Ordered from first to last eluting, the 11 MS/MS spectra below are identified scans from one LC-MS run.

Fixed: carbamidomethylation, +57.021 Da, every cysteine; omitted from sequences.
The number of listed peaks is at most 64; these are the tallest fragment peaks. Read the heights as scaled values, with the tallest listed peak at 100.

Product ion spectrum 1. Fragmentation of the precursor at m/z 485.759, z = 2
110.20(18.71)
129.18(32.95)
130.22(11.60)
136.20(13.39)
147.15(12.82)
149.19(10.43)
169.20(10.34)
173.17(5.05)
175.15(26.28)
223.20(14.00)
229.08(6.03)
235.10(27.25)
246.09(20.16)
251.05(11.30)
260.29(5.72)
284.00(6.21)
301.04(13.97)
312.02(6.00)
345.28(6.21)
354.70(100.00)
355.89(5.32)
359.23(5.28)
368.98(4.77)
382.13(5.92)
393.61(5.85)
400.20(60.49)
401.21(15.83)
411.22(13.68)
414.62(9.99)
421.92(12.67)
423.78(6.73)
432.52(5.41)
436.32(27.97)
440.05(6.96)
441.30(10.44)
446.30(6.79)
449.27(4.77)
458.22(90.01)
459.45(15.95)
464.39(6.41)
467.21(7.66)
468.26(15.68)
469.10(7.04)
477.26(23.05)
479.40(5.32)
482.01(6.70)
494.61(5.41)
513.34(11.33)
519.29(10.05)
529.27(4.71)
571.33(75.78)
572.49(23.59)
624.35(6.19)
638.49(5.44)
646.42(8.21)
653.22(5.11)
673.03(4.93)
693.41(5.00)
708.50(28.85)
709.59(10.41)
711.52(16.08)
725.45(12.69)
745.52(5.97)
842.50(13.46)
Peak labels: y1 = 175.15 | y3 = 401.21 | y4 = 458.22 | y5 = 571.33 | y6 = 708.50 | y6++ = 354.70 | y7++ = 436.32 | b3 = 400.20 | b4 = 513.34 | b3-H2O = 382.13 | a2 = 235.10 | Imm-H = 110.20 | Imm-Y = 136.20 | y5 M+1 = 572.49 | y6 M+1 = 709.59
Peptide: VYHLGPER (confident)

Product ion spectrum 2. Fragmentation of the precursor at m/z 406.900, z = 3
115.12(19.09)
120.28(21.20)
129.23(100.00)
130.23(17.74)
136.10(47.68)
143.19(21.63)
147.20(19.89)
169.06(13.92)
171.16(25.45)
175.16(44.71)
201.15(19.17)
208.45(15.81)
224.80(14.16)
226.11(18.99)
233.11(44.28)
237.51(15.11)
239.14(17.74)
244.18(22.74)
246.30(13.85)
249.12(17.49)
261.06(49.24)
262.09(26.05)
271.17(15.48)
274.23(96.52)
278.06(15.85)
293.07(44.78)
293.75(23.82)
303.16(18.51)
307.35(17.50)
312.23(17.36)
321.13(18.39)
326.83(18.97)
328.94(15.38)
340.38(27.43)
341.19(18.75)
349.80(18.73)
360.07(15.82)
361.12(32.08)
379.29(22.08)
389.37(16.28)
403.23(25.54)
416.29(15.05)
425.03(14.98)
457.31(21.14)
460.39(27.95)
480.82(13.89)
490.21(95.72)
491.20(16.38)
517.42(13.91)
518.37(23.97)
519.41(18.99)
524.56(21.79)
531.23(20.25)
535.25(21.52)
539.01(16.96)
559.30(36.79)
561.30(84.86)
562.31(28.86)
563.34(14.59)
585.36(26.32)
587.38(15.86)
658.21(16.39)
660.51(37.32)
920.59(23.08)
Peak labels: y1 = 175.16 | y2 = 274.23 | y3 = 403.23 | y4 = 490.21 | y5 = 561.30 | y6 = 660.51 | y8 = 920.59 | b2 = 171.16 | b5 = 559.30 | b4-NH3 = 379.29 | a2 = 143.19 | b5-H2O++ or a3 = 271.17 | Imm-Y = 136.10 | y4 M+1 = 491.20 | y5 M+1 = 562.31
Peptide: VAKPYVASEVR (confident)

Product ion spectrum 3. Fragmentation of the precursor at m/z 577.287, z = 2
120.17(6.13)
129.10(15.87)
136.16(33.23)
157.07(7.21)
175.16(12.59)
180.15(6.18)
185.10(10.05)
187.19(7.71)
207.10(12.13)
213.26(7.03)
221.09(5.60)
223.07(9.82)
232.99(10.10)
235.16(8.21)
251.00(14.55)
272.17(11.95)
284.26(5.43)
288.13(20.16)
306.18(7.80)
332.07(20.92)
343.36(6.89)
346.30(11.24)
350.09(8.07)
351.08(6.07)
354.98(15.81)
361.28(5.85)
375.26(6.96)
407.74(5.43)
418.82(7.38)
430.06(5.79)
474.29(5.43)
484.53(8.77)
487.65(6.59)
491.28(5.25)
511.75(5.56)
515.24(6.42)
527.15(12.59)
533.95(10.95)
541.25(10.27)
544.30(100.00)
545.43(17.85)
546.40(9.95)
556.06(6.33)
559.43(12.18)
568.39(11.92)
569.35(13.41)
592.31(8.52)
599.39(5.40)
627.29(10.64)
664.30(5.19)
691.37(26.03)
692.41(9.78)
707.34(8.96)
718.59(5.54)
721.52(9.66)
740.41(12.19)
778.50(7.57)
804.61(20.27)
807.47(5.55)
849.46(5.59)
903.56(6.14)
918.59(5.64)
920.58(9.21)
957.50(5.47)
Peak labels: y1 = 175.16 | y5 = 544.30 | y6 = 691.37 | y6++ = 346.30 | y8 = 903.56 | b2 = 251.00 | b3 = 350.09 | b6 = 707.34 | y1-H2O = 157.07 | b5-H2O = 592.31 | a2 = 223.07 | precursor-H2O++ = 568.39 | y5 M+1 = 545.43 | y6 M+1 = 692.41
Peptide: YSVLM(+15.99)PNTGR (confident)

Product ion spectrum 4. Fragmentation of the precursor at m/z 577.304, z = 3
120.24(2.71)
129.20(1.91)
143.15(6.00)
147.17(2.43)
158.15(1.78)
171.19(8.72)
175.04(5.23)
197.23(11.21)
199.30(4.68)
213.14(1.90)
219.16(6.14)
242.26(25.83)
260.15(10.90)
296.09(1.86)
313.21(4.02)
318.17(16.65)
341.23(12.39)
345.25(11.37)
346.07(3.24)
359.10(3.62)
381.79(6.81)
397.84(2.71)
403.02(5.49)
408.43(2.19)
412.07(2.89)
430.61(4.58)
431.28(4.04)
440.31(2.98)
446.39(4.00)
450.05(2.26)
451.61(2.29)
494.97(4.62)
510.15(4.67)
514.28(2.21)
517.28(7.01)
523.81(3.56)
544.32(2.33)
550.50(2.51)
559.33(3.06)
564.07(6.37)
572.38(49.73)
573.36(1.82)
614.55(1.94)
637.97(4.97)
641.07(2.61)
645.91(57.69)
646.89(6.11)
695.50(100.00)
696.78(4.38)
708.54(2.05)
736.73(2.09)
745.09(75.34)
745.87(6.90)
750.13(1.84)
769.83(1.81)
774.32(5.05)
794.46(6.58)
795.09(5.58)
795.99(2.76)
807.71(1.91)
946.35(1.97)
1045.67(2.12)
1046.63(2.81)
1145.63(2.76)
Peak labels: y1 = 175.04 | y3 = 345.25 | y5 = 517.28 | y10 = 1046.63 | y10++ = 523.81 | y11++ = 572.38 | y12++ = 645.91 | y13++ = 695.50 | y14++ = 745.09 | y15++ = 794.46 | b2 = 143.15 | b3 = 242.26 | b4 = 341.23 | b4++ = 171.19 | b5 = 440.31 | a4 = 313.21 | a6 = 559.33 | Imm-F = 120.24
Peptide: AAVVVFPGSNRDGDVAR (confident)

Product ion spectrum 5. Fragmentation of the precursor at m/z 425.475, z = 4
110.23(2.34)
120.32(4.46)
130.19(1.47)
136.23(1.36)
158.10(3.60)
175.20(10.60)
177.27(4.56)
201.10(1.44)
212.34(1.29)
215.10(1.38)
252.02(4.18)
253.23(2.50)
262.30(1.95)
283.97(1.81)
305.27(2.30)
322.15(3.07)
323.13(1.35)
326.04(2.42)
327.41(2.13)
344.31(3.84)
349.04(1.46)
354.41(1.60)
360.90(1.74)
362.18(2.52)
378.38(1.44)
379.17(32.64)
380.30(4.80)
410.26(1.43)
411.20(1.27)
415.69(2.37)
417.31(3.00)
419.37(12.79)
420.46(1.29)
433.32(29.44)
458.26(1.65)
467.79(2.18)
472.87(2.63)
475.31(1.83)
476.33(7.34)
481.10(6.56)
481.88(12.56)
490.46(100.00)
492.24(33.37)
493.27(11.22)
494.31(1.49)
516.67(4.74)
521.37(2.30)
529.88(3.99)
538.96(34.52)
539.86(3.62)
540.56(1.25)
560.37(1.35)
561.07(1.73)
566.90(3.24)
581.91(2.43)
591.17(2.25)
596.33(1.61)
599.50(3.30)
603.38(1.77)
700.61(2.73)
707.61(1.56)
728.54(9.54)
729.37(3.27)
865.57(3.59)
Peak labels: y1 = 175.20 | y2 = 322.15 | y3 = 379.17 | y4 = 492.24 | b5 = 599.50 | b6 = 728.54 | b7 = 865.57 | b7++ = 433.32 | b8++ = 490.46 | b9++ = 538.96 | y2-NH3 = 305.27 | Imm-H = 110.23 | Imm-F = 120.32 | y3 M+1 = 380.30 | y4 M+1 = 493.27 | b6 M+1 = 729.37
Peptide: IRELSEHNPMLGFR (confident)

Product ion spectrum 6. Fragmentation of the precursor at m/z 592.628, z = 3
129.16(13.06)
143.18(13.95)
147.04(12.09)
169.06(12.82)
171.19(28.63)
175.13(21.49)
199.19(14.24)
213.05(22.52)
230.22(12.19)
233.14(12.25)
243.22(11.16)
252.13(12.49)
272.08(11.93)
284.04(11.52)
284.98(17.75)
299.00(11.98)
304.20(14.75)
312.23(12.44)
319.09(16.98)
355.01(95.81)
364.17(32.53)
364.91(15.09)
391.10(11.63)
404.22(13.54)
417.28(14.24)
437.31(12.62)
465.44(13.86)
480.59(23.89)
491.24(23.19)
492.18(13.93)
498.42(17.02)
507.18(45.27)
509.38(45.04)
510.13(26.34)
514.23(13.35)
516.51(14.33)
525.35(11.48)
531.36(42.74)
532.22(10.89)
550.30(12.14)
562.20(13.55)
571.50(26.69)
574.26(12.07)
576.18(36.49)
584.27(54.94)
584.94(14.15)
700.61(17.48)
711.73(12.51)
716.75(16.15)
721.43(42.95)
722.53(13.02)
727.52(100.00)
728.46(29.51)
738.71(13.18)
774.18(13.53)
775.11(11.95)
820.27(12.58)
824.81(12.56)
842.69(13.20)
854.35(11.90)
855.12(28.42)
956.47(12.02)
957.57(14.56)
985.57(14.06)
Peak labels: y1 = 175.13 | y2 = 304.20 | y3 = 417.28 | y4 = 531.36 | y6 = 727.52 | y6++ = 364.17 | y8 = 956.47 | y15++ = 820.27 | b2 = 252.13 | b5 = 509.38 | b7 = 721.43 | b10++ = 525.35 | y4 M+1 = 532.22 | b7 M+1 = 722.53 | y6 M+1 = 728.46
Peptide: HNGTVPDVNDPVNLER (confident)

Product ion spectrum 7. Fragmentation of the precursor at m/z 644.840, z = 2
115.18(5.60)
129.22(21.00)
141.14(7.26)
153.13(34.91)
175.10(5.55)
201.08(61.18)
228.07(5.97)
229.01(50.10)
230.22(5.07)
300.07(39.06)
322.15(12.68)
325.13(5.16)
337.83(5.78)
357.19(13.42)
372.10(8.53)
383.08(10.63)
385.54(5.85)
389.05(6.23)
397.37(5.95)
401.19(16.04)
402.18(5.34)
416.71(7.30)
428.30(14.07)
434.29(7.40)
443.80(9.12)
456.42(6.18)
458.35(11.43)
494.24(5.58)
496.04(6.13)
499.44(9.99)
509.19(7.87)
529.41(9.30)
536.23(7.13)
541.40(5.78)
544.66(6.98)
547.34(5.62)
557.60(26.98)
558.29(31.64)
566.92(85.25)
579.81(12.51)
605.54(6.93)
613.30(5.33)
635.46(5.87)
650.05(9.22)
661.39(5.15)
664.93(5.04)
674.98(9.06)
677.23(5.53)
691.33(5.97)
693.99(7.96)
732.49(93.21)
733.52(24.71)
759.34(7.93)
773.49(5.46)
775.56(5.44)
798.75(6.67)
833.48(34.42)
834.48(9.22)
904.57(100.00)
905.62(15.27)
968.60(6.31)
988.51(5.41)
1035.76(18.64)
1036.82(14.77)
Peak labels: y5 = 536.23 | y6 = 635.46 | y7 = 732.49 | y8 = 833.48 | y9 = 904.57 | y10 = 1035.76 | y11++ = 566.92 | b5 = 456.42 | y9-H2O++ = 443.80 | a4 = 357.19 | a5 = 428.30 | a2 or y1-H2O = 129.22 | y7 M+1 = 733.52 | y8 M+1 = 834.48 | y9 M+1 = 905.62 | y10 M+1 = 1036.82
Peptide: GVPMATPVFNGAK (confident)

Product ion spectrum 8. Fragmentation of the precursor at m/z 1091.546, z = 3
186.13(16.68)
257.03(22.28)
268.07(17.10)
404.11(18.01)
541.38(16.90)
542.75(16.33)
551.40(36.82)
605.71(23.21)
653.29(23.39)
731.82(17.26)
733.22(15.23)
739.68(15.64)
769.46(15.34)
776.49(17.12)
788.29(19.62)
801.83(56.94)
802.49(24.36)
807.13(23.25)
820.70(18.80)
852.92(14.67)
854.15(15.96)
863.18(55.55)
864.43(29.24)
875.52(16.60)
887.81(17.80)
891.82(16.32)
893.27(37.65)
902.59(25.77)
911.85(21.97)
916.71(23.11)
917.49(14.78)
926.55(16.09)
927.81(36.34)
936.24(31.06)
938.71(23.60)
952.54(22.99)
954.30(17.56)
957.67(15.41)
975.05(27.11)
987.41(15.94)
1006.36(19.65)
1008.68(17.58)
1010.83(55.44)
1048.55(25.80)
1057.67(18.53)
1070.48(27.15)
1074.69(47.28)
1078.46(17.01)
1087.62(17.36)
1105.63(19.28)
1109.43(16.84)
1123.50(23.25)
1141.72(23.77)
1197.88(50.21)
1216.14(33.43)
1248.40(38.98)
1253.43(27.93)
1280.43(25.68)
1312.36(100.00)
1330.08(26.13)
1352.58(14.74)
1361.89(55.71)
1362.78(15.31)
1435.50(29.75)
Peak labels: y18++ = 1010.83 | y21++ = 1197.88 | y22++ = 1248.40 | y24++ = 1312.36 | y25++ = 1361.89 | y26++ = 1435.50 | y27+++ = 1006.36 | b3 = 257.03 | b4 = 404.11 | b5 = 551.40 | b12 = 1253.43 | b24++ = 1330.08 | y5-NH3 = 541.38
Peptide: AGQFFVGATLNM(+15.99)YPGPKGDRQNYEGLGQIK (probable)

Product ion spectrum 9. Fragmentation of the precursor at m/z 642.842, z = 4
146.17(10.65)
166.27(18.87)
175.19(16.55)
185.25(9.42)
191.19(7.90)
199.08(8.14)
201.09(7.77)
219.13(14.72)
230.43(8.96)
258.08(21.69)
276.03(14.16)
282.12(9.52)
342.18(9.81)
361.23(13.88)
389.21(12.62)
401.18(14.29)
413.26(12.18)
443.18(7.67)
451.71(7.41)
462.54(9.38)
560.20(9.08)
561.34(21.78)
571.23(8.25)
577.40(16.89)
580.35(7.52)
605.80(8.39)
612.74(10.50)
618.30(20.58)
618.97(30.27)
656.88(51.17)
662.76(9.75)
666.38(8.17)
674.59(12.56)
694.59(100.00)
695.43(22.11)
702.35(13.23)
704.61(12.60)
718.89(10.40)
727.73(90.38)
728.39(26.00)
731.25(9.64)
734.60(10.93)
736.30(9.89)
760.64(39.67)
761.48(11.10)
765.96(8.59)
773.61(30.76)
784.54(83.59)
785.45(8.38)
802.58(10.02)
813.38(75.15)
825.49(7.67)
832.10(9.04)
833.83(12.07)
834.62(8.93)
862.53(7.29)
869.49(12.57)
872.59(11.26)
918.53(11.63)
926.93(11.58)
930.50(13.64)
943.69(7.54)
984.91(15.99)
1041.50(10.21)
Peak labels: y1 = 175.19 | y2++ = 166.27 | y5 = 702.35 | y13++ = 784.54 | y15++ = 869.49 | y15+++ = 580.35 | y16++ = 926.93 | y17+++ = 656.88 | y18+++ = 694.59 | y19+++ = 727.73 | b2 = 219.13 | b3 = 276.03 | b4 = 389.21 | b9++ = 451.71 | y3-NH3 = 443.18 | b2-H2O = 201.09 | b3-H2O = 258.08 | a2 = 191.19 | a4 = 361.23 | y22+++ or b8-H2O = 813.38
Peptide: MSGLVLDDAVVAPERDVVLEERR (confident)

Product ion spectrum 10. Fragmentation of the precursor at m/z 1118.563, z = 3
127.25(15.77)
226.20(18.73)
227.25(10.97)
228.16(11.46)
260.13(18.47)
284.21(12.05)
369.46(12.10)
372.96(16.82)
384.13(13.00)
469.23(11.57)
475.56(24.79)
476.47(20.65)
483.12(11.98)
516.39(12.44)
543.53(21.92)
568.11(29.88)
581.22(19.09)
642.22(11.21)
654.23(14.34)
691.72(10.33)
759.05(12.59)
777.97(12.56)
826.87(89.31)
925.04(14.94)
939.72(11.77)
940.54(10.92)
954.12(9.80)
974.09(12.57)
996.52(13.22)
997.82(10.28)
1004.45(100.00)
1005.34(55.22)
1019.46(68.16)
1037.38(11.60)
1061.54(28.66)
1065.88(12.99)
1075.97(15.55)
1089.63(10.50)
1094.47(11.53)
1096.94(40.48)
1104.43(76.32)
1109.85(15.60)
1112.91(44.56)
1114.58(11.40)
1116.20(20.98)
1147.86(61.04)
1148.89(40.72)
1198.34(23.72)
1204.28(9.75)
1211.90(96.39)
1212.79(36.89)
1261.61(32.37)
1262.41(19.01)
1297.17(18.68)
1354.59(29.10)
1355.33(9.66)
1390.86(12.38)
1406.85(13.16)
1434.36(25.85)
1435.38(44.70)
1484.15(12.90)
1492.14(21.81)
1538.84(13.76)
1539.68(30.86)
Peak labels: y14++ = 777.97 | y15++ = 826.87 | y19++ = 1019.46 | y20++ = 1075.97 | y21++ = 1104.43 | y22++ = 1147.86 | y23++ = 1211.90 | y24++ = 1261.61 | y25++ = 1297.17 | y26++ = 1354.59 | y27++ = 1434.36 | b3 = 260.13 | b19++ = 974.09 | y2-H2O = 228.16 | y29-H2O++ = 1538.84 | b5-H2O = 469.23 | precursor-H2O+++ = 1112.91
Peptide: AMGLNCDAVQSGISGLQPFSCPLPSPRPLGAR (probable)

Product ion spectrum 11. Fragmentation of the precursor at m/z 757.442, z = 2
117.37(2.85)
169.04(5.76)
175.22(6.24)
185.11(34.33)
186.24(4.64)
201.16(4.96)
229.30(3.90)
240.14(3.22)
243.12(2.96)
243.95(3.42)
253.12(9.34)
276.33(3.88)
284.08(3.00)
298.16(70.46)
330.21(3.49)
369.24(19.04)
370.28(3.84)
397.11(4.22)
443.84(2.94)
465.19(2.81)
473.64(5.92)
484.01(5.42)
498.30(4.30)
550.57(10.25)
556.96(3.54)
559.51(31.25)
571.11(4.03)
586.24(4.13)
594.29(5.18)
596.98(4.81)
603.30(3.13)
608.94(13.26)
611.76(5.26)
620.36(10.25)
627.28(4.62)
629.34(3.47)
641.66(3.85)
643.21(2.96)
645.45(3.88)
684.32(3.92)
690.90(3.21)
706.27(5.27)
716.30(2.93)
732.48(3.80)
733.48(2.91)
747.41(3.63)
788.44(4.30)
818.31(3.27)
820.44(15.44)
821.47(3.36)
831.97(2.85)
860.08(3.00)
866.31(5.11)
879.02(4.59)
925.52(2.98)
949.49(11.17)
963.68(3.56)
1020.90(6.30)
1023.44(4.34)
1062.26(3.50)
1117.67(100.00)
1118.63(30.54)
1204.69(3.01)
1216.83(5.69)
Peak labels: y1 = 175.22 | y6 = 620.36 | y8 = 820.44 | y9 = 949.49 | y11 = 1117.67 | y11++ = 559.51 | y12 = 1216.83 | y12++ = 608.94 | b2 = 185.11 | b3 = 298.16 | y6-NH3 = 603.30 | y11-H2O++ = 550.57 | a4 = 369.24 | y8 M+1 = 821.47 | y11 M+1 = 1118.63
Peptide: LALVPAETVFGGLAR (confident)

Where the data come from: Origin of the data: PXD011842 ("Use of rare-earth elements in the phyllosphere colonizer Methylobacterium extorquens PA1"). The origin of the sample is Methylorubrum extorquens PA1. The sample: strain: PA1; material: bacterial cells. Enzyme used for proteolysis: trypsin. How were the spectra acquired? On Orbitrap Fusion, using HCD. Fragment tolerance: 0.5 m/z.